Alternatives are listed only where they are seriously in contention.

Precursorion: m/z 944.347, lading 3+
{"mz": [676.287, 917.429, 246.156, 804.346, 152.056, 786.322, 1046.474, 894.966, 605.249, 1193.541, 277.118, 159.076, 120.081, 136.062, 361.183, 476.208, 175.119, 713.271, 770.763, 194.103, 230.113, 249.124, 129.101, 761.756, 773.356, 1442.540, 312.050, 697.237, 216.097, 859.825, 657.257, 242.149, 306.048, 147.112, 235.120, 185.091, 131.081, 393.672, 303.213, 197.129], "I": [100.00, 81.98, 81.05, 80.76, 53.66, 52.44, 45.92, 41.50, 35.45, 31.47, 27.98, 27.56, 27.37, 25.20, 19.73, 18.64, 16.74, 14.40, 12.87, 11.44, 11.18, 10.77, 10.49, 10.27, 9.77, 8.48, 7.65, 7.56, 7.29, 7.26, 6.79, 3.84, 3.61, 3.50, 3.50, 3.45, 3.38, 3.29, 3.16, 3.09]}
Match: TGASQGRDS[+79.9663]DS[+79.9663]DDGEFEIQAEDDAR [0.65] or TGAS[+79.9663]QGRDSDS[+79.9663]DDGEFEIQAEDDAR [0.20] or TGAS[+79.9663]QGRDS[+79.9663]DSDDGEFEIQAEDDAR [0.15]
Protein: ATP-dependent RNA helicase DDX54 (Ddx54, Q8K4L0)
Position in protein: 30-54
Taxon: Mus musculus
Precursor neutral mass: 2830.019 Da
Annotated peaks under the best match:
- 120.081: F immonium
- 131.081: a2
- 159.076: b2
- 175.119: y1
- 216.097: SQ internal
- 230.113: b3
- 242.149: IQ internal
- 246.156: y2
- 249.124: EF-CO internal
- 277.118: EF internal
- 361.183: y3
- 393.672: y7-H2O^2
- 476.208: y4
- 605.249: y5
- 676.287: y6
- 770.763: b15-H3PO4^2
- 773.356: b8
- 804.346: y7
- 917.429: y8
- 1046.474: y9
- 1193.541: y10

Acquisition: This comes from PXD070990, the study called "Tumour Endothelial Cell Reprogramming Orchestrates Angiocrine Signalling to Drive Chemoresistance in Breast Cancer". This one is from Mus musculus. The sample: strain: MMTV-PyMT tumour-derived cancer cells; material: cultured tumour epithelial cells; time: 2 days; extract: phosphopeptides (TiO2 enrichment). The enzyme used for digestion was trypsin. These spectra were measured on Q Exactive.